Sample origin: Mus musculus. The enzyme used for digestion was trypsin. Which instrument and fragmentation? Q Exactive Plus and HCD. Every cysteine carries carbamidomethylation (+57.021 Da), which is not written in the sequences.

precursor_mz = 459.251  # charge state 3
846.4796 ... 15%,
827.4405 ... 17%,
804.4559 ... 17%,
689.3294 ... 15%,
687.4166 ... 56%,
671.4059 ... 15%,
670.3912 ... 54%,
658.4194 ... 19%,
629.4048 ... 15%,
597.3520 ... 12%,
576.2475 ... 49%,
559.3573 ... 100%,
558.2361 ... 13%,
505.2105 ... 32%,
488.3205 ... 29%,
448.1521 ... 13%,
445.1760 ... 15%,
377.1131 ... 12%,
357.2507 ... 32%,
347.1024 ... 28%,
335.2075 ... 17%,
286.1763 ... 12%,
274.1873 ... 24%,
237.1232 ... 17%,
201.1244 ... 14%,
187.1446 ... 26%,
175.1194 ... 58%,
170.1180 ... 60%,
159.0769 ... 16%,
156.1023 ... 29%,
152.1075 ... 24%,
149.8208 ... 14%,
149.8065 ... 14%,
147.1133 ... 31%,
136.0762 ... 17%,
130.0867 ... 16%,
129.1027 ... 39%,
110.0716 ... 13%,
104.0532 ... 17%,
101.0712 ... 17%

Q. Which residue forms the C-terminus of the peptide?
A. Arginine, R.

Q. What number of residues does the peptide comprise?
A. The peptide has 11 residues.

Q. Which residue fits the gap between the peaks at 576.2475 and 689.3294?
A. For a gap of 113.0819, the match is leucine or isoleucine (L/I), with residue mass 113.0841.

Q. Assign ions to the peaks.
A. 175.1194 y(1) +R, 274.1873 y(2) +V, 488.3205 y(3) +K(+86.04), 559.3573 y(4) +A, 687.4166 y(5) +Q, 505.2105 b(4), 576.2475 b(5) +A, 689.3294 b(6) +L, 670.3912 y(5)-NH3, 558.2361 b(5)-H2O, 286.1763 internal AK(+86.04), 347.1024 internal CDA, 377.1131 internal TCD, 448.1521 internal TCDA, 101.0712 imm. Q

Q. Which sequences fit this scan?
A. KTCDALQAK(+86.04)VR - highly likely, 90%

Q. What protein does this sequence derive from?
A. NAD(P) transhydrogenase, mitochondrial (Nnt, Q61941), residues 1071 to 1081.

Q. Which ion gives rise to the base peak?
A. m/z 559.3573 = y(4); the last 4 residues (AKVR), charge 1+.

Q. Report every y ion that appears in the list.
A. y1, y2, y3, y4 and y5.